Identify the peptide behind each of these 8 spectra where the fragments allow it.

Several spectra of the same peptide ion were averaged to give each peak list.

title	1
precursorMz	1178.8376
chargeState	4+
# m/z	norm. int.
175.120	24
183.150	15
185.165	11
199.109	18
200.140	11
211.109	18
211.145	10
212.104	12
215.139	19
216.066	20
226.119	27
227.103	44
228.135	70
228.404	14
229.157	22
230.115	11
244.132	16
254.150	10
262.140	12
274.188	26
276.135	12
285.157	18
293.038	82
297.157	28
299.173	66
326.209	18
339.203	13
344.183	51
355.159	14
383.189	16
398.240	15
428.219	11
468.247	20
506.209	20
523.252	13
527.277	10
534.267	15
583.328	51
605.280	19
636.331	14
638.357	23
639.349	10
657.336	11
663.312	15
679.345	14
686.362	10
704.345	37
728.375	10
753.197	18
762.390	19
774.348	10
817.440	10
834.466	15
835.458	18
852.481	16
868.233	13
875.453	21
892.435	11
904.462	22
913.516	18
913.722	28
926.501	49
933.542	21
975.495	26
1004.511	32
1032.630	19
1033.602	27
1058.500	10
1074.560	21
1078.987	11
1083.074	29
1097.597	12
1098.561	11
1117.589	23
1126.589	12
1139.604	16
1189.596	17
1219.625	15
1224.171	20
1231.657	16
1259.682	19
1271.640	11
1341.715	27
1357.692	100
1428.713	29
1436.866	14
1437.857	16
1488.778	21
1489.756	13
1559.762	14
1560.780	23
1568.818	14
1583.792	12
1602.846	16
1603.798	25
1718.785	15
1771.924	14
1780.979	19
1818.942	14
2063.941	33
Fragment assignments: 200.140 a2 | 211.109 b2-NH3 | 228.135 b2 | 244.132 y2-H2O | 262.140 y2 | 297.157 internal PAQ | 299.173 b3 | 344.183 internal TEL | 355.159 internal APAD | 383.189 internal PADV | 398.240 b4 | 468.247 b5-NH3 | 506.209 y4 | 605.280 y5 | 679.345 y13++ | 704.345 y6 | 728.375 b14++ | 817.440 y7 | 834.466 b16++ | 904.462 y8 | 975.495 y9 | 1074.560 y10 | 1189.596 y11 | 1357.692 y13 | 1428.713 y14 | 1559.762 y15 | 1560.780 y15 isotope | 1568.818 b15 | 1780.979 b17
Call: VQAVSTELGGERIDIVLWDDN[Deamidated]PAQFVIN[Deamidated]AMAPADVASIVVDEDK
Probability correct: 0.90
Modifications: deamidation on N21 and deamidation on N28
Chemical formula: C207H327N51O72S
Intensity explained: 35%
From protein: Transcription termination/antitermination protein NusA (nusA, P0AFF6)
Taxon: Escherichia coli

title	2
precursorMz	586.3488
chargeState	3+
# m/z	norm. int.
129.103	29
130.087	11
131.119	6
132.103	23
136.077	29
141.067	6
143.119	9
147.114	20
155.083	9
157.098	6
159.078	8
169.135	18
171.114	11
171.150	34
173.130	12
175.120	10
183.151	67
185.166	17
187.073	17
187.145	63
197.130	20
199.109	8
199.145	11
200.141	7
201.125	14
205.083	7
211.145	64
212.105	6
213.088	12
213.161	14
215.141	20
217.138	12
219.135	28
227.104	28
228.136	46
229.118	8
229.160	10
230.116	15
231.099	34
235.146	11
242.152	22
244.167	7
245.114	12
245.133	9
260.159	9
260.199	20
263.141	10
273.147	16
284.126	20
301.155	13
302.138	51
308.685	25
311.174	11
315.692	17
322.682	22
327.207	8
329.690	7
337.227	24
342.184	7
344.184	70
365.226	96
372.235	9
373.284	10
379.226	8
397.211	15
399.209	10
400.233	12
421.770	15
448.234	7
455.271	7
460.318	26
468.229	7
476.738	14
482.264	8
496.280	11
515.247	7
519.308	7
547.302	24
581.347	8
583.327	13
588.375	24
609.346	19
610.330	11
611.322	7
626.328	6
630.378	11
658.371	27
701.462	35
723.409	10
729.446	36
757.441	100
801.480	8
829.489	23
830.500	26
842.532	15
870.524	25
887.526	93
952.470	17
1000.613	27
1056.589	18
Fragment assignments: 129.103 a2 | 130.087 y1-NH3 | 147.114 y1 | 157.098 b2 | 187.145 y3++ | 260.199 y2 | 322.682 b6++ | 372.235 a4 | 373.284 y3 | 379.226 b7++ | 400.233 b4 | 448.234 internal GSRF | 455.271 b9-H2O++ | 460.318 y4 | 519.308 a5 | 547.302 b5 | 588.375 y5 | 701.462 y6 | 729.446 a7 | 757.441 b7 | 829.489 y15++ | 830.500 y7 | 842.532 a8 | 870.524 b8 | 887.526 y8 | 1000.613 y9 | 1056.589 b10
Call: VGSRFPLLGELQSILK
Probability correct: 0.99
Modifications: none
Chemical formula: C81H137N21O22
Intensity explained: 35%
From protein: L(+)-tartrate dehydratase subunit alpha (ttdA, P05847)
Taxon: Escherichia coli

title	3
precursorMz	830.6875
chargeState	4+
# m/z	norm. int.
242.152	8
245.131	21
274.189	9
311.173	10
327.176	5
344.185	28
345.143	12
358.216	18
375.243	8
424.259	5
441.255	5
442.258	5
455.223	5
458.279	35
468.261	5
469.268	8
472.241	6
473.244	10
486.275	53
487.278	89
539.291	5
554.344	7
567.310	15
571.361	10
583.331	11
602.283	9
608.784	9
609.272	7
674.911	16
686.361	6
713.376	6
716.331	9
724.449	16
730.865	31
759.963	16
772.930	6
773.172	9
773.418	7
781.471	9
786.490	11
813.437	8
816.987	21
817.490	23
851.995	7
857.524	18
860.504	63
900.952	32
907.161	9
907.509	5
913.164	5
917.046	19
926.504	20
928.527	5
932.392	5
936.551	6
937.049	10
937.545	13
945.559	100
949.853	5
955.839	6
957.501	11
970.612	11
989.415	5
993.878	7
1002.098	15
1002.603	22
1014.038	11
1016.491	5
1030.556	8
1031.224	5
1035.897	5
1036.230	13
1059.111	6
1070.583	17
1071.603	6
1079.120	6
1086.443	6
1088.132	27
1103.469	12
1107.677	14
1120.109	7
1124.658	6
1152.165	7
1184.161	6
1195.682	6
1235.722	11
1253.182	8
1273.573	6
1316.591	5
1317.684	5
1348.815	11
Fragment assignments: 242.152 internal LQ | 245.131 y2-NH3 | 311.173 b3 | 424.259 b4 | 441.255 y4-NH3 | 458.279 y4 | 473.244 internal PIDF | 539.291 b5 | 554.344 y10++ | 571.361 y5 | 602.283 internal PIDFE | 674.911 y12++ | 686.361 b6 | 724.449 y13++ | 759.963 y14++ | 786.490 y7 | 816.987 y15++ | 817.490 y15++ isotope | 851.995 y16-NH3++ | 857.524 y8 | 860.504 y16++ | 917.046 y17++ | 936.551 y18-H2O++ | 937.049 y18-NH3++ | 937.545 y18-NH3++ isotope | 945.559 y18++ | 970.612 y9 | 1002.098 y19++ | 1002.603 y19++ isotope | 1036.230 y29+++ | 1059.111 y20++ | 1079.120 y21-NH3++ | 1107.677 y10 | 1152.165 y22++ | 1195.682 y23++ | 1235.722 y11 | 1253.182 y24++ | 1317.684 y25++ | 1348.815 y12
Call: VNPIDFEN[Deamidated]SEGNLGLSNAVLQHLASKLPVSR
Probability correct: 0.60
Other possibilities: VNPIDFENSEGN[Deamidated]LGLSNAVLQHLASKLPVSR - 0.40
Same sequence; the site is what is uncertain.
From protein: Adenylosuccinate lyase (purB, P0AB89)
Taxon: Escherichia coli

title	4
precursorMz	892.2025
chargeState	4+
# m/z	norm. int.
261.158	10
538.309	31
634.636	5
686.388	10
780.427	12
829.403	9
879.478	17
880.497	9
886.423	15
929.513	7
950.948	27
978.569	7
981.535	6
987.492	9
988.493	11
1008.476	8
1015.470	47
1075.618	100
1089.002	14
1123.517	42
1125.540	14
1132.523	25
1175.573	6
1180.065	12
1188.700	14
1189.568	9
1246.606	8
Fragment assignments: 538.309 y9++ | 634.636 b17+++ | 686.388 y12-NH3++ | 780.427 y6 | 829.403 b15++ | 879.478 y7 | 978.569 y8 | 981.535 b9 | 1075.618 y9 | 1188.700 y10 | 1189.568 b21++
Call: VMVTSHLGRPTEGEYN[Deamidated]EEFSLLPVVNYLKDK
Probability correct: 0.90
Modifications: deamidation on N16
Chemical formula: C160H249N39O51S
Intensity explained: 46%
From protein: Phosphoglycerate kinase (pgk, P0A799)
Taxon: Escherichia coli

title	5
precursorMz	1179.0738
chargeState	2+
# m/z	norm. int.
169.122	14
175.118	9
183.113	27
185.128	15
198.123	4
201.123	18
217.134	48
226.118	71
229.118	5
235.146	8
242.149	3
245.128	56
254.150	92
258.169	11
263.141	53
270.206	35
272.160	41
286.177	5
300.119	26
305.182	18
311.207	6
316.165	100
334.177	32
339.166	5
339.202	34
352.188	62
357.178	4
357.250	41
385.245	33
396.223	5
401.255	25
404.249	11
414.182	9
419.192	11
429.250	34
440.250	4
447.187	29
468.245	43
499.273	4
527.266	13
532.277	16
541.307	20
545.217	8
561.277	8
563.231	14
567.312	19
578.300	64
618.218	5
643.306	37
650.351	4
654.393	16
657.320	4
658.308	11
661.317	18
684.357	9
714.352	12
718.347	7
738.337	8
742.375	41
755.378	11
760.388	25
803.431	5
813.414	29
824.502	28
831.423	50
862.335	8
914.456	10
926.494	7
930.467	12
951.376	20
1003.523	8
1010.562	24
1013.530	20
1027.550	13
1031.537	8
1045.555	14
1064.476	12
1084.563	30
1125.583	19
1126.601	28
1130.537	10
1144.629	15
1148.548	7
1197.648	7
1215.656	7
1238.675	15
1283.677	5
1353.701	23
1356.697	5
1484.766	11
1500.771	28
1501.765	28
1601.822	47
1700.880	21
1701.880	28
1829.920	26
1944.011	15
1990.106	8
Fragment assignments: 183.113 b2-H2O | 201.123 b2 | 245.128 y2-H2O | 254.150 b3-H2O | 263.141 y2 | 272.160 b3 | 286.177 internal TAI | 300.119 internal PSD | 316.165 y3-H2O | 334.177 y3 | 357.250 a4 | 385.245 b4 | 429.250 internal PFAI | 447.187 internal PSDF | 578.300 y5 | 661.317 internal PSDFIT | 684.357 b7 | 738.337 y6 | 803.431 a8 | 813.414 b8-H2O | 831.423 b8 | 926.494 b9-H2O | 1027.550 b10-H2O | 1045.555 b10 | 1144.629 b11 | 1197.648 b12-H2O | 1215.656 b12
Call: VTAIPSDFITVASTESC[Carbamidomethyl]PFAIM
Probability correct: 0.99
Modifications: carbamidomethylation on C17
Chemical formula: C105H165N23O34S2
Intensity explained: 40%
From protein: GMP synthase [glutamine-hydrolyzing] (guaA, P04079)
Taxon: Escherichia coli

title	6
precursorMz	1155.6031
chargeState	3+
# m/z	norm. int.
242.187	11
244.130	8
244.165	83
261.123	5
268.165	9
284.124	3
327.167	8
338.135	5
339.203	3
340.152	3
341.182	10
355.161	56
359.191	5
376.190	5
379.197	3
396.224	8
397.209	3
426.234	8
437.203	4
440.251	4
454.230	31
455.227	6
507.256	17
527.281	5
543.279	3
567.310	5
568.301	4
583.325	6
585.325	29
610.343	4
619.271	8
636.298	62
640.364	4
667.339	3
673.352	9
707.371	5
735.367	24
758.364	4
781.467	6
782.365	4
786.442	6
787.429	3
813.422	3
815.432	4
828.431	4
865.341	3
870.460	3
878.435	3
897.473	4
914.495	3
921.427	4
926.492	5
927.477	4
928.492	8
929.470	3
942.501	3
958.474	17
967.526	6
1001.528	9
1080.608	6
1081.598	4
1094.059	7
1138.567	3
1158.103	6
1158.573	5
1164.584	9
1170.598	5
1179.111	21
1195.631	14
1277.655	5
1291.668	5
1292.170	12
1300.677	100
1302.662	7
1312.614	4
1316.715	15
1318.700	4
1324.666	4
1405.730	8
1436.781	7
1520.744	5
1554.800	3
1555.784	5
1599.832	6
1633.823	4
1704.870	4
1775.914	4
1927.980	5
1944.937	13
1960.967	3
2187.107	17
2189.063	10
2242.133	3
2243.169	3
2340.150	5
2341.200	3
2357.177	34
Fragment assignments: 244.165 y2 | 284.124 internal PEG | 341.182 y3-H2O | 359.191 y3 | 376.190 internal LFN[Deamidated] | 567.310 b10-NH3++ | 568.301 y5-H2O | 673.352 y6 | 786.442 y7 | 897.473 y8-NH3 | 914.495 y8 | 1001.528 y9 | 1094.059 y20++ | 1158.103 y21++ | 1164.584 y10 | 1277.655 y11 | 1291.668 y24-H2O++ | 1292.170 y24-NH3++ | 1300.677 y24++ | 1405.730 y12 | 1520.744 y13 | 1633.823 y14 | 1704.870 y15 | 1775.914 y16 | 1927.980 b18-NH3 | 1960.967 y18 | 2187.107 y20
Call: VLFN[Deamidated]FN[Deamidated]KATLKPEGQAALDQLYSQLSNLDPK
Probability correct: 0.99
Modifications: deamidation on N4 and deamidation on N6
Chemical formula: C157H246N38O50
Intensity explained: 35%
From protein: Outer membrane protein A (ompA, P0A910)
Taxon: Escherichia coli

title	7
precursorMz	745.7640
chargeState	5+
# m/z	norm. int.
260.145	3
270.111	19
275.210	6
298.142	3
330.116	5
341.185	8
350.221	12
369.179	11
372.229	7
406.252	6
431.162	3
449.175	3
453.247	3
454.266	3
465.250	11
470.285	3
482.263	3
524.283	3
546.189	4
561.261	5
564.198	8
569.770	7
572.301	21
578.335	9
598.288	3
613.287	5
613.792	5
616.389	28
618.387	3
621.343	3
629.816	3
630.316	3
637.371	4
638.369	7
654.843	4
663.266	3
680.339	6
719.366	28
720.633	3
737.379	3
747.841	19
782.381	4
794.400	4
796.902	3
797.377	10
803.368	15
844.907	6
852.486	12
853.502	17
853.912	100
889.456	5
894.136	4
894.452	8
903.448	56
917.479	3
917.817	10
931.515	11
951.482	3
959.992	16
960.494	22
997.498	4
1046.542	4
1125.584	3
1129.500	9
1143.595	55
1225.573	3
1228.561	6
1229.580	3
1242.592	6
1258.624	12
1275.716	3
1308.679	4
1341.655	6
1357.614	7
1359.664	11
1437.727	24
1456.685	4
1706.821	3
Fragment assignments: 260.145 internal MK | 270.111 internal PGD | 275.210 y2 | 350.221 b3 | 369.179 internal PGDV | 406.252 y3 | 431.162 internal DWE | 449.175 internal TDMT | 465.250 b4 | 470.285 internal PIMK | 482.263 internal PGDVL | 572.301 y9++ | 578.335 b5 | 616.389 y5 | 629.816 y10++ | 630.316 y10++ isotope | 680.339 y11++ | 796.902 b14++ | 803.368 y13++ | 931.515 y7 | 951.482 b17-H2O++ | 960.494 b17++ | 1046.542 y8 | 1125.584 y9-H2O | 1143.595 y9 | 1258.624 y10 | 1341.655 y11-H2O | 1359.664 y11
Call: VIHDISEMN[Deamidated]RIEPGDVLVTDMTDPDWEPIMKK
Probability correct: 0.98
Modifications: deamidation on N9
Chemical formula: C162H258N40O54S3
Intensity explained: 38%
From protein: Phosphoenolpyruvate synthase (ppsA, P23538)
Taxon: Escherichia coli

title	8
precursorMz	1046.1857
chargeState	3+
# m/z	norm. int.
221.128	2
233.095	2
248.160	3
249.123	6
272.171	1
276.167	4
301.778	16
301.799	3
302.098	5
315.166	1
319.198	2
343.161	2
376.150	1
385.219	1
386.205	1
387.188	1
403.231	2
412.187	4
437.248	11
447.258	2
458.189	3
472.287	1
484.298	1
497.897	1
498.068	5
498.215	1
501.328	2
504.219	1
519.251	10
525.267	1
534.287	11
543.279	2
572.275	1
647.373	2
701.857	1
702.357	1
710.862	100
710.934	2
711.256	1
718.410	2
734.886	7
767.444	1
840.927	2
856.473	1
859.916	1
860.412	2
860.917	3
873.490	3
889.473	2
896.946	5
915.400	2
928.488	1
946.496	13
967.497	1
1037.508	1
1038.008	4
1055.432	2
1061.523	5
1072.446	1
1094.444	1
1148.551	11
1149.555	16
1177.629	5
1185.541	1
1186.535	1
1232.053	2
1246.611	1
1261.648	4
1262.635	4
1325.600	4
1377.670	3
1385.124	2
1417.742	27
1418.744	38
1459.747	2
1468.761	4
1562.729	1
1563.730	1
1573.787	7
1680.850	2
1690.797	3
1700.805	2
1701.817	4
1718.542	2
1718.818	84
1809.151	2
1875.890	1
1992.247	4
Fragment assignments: 248.160 y2 | 302.098 internal GED | 319.198 y3 | 343.161 internal GVGE | 386.205 internal NAIS | 447.258 y5 | 534.287 y6 | 647.373 y7 | 718.410 y8 | 859.916 y19++ | 860.412 y19++ isotope | 860.917 y19++ 2nd isotope | 889.473 y10 | 928.488 y11-H2O | 946.496 y11 | 1061.523 y12 | 1148.551 y13 | 1149.555 y13 isotope | 1261.648 y14 | 1262.635 b12 | 1418.744 b13 | 1562.729 y17 | 1563.730 y17 isotope | 1700.805 y19-H2O | 1718.818 y19
Call: VLSTVLTAC[Carbamidomethyl]N[Deamidated]TTRGVGEDISDGGNAISGAATK
Probability correct: 0.90
Modifications: carbamidomethylation on C9 and deamidation on N10
Chemical formula: C128H218N38O51S
Intensity explained: 42%
From protein: Entericidin B (ecnB, P0ADB7)
Taxon: Escherichia coli

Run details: In terms of species, the sample is from Escherichia coli. MS2 fragmentation method: HCD.